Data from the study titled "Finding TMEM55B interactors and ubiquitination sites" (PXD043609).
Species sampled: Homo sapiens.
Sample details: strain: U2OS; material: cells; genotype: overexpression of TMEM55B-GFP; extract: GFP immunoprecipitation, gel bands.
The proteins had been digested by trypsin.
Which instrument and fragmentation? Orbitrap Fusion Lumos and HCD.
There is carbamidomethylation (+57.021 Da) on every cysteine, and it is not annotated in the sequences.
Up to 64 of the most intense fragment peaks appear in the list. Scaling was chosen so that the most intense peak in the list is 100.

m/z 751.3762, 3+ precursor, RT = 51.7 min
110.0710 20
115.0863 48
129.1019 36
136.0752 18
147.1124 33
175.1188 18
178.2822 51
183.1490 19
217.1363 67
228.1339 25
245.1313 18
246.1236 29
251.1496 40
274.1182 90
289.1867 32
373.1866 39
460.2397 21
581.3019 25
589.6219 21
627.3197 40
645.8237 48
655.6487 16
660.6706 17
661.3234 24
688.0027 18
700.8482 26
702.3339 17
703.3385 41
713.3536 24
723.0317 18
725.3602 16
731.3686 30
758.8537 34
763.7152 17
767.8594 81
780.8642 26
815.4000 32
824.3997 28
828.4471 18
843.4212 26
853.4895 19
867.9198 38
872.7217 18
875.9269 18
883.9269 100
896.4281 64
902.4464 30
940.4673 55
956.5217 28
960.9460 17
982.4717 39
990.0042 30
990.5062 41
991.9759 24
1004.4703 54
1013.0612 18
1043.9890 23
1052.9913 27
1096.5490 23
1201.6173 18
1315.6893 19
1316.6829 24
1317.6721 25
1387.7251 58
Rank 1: SWVLHECLERVPENVDAAK
Match confidence: 90%
Close rivals: n/a
PTMs: only the fixed ones
Elemental formula: C98H154N28O31S
Theoretical neutral mass: 2251.1056 Da
Intensity explained: 31%
Bond coverage: 7 of 18
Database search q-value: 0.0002
Species: Homo sapiens
Residues the ladder does not order: S1-W2, E6-V11, P12-D16
Peak annotations: {"y1": 147.1124, "y3": 289.1867, "y8": 843.4212, "y14^2+": 815.4000, "y15^2+": 883.9269, "y16^2+": 940.4673, "y16^3+": 627.3197, "y17^2+": 990.0042, "b2": 274.1182, "b3": 373.1866, "b16^2+": 982.4717, "y1-18": 129.1019, "a2": 246.1236, "immonium H": 110.0710, "y17^2+ isotope": 990.5062}